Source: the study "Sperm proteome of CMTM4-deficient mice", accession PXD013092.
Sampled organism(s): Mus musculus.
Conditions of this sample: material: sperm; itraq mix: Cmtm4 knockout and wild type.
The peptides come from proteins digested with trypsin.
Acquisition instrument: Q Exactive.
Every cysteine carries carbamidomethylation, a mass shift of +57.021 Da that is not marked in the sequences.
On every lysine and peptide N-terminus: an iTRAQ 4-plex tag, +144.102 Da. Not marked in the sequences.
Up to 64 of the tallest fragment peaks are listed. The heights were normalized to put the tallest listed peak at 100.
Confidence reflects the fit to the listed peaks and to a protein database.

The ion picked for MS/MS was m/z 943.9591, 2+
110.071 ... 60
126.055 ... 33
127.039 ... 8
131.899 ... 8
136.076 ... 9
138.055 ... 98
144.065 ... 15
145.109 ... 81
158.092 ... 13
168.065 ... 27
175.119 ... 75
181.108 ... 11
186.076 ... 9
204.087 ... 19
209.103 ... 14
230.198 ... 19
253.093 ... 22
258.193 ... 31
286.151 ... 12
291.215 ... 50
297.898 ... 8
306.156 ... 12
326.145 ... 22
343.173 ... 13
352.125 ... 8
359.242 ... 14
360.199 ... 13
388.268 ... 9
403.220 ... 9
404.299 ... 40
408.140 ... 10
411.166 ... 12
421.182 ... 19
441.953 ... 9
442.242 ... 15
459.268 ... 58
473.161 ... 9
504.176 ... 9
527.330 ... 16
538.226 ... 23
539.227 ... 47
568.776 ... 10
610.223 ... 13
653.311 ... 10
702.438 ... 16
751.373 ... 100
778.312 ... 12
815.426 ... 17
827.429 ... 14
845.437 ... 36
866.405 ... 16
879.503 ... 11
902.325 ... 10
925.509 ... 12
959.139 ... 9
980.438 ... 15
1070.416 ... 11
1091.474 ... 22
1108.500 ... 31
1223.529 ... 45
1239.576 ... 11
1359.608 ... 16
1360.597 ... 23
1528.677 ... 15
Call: ITPAHDQNDYEVGQR
P(correct): 99%
Next best: none found
Chemical formula: C77[13C]3H123N24[15N]O28; Mass error: -0.2 ppm; Explained intensity: 55%; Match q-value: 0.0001; Protein: Valine--tRNA ligase (Vars1, Q9Z1Q9); Order not fixed by the main ion series: P3-A4, Y10-E11, G13-Q14
Peaks accounted for:
110.071 ... 60 = H immonium
126.055 ... 33 = n/a
127.039 ... 8 = n/a
131.899 ... 8 = n/a
136.076 ... 9 = Y immonium
138.055 ... 98 = n/a
144.065 ... 15 = n/a
145.109 ... 81 = tag ion
158.092 ... 13 = y(1)-NH3
168.065 ... 27 = n/a
175.119 ... 75 = y(1)
181.108 ... 11 = int AH-CO
186.076 ... 9 = n/a
204.087 ... 19 = n/a
209.103 ... 14 = int AH
230.198 ... 19 = a(1)
253.093 ... 22 = int HD
258.193 ... 31 = b(1)
286.151 ... 12 = y(2)-NH3
291.215 ... 50 = n/a
297.898 ... 8 = n/a
306.156 ... 12 = int PAH
326.145 ... 22 = n/a
343.173 ... 13 = y(3)-NH3
352.125 ... 8 = n/a
359.242 ... 14 = b(2)
360.199 ... 13 = y(3)
388.268 ... 9 = n/a
403.220 ... 9 = n/a
404.299 ... 40 = n/a
408.140 ... 10 = int DYE
411.166 ... 12 = n/a
421.182 ... 19 = int PAHD
441.953 ... 9 = n/a
442.242 ... 15 = y(4)-NH3
459.268 ... 58 = y(4)
473.161 ... 9 = int DQND
504.176 ... 9 = n/a
527.330 ... 16 = b(4)
538.226 ... 23 = n/a
539.227 ... 47 = n/a
568.776 ... 10 = b(9)^2+
610.223 ... 13 = n/a
653.311 ... 10 = n/a
702.438 ... 16 = n/a
751.373 ... 100 = y(6)
778.312 ... 12 = n/a
815.426 ... 17 = n/a
827.429 ... 14 = n/a
845.437 ... 36 = n/a
866.405 ... 16 = y(7)
879.503 ... 11 = n/a
902.325 ... 10 = n/a
925.509 ... 12 = n/a
959.139 ... 9 = n/a
980.438 ... 15 = y(8)
1070.416 ... 11 = n/a
1091.474 ... 22 = y(9)-NH3
1108.500 ... 31 = y(9)
1223.529 ... 45 = y(10)
1239.576 ... 11 = n/a
1359.608 ... 16 = n/a
1360.597 ... 23 = y(11)
1528.677 ... 15 = y(13)